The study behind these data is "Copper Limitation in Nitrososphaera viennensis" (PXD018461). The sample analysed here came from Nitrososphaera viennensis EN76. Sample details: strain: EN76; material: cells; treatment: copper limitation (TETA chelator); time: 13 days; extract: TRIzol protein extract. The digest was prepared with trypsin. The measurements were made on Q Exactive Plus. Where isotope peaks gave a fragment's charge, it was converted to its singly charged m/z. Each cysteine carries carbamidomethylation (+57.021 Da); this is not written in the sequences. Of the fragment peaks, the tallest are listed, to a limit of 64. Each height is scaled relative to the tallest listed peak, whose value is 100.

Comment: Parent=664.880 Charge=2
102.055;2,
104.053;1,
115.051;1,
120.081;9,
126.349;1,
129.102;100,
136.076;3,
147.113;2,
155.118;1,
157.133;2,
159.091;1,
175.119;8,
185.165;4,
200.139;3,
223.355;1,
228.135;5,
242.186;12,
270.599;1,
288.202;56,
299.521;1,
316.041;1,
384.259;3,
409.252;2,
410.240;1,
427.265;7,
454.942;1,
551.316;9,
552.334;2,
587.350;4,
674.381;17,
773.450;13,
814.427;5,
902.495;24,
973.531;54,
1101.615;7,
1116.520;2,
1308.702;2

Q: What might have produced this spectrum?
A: (carb)-ALKAEVSLADIR
Confidence: fairly confident, 85%

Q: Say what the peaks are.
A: 288.202 -> y2; 973.531 -> y9; 902.495 -> y8; 674.381 -> y6; 773.450 -> y7; 242.186 -> LK internal; 551.316 -> y10^2; 175.119 -> y1; 427.265 -> b4; 228.135 -> b2; 587.350 -> y5; 200.139 -> a2; 409.252 -> b4-H2O; 102.055 -> E immonium; 115.051 -> b1; 410.240 -> b4-NH3

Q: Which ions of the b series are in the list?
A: b1, b2 and b4.

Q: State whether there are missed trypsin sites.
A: 1 missed, following K3.

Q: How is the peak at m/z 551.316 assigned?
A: Identity of m/z 551.316: y10^2 - the last 10 residues (KAEVSLADIR), charge 2+.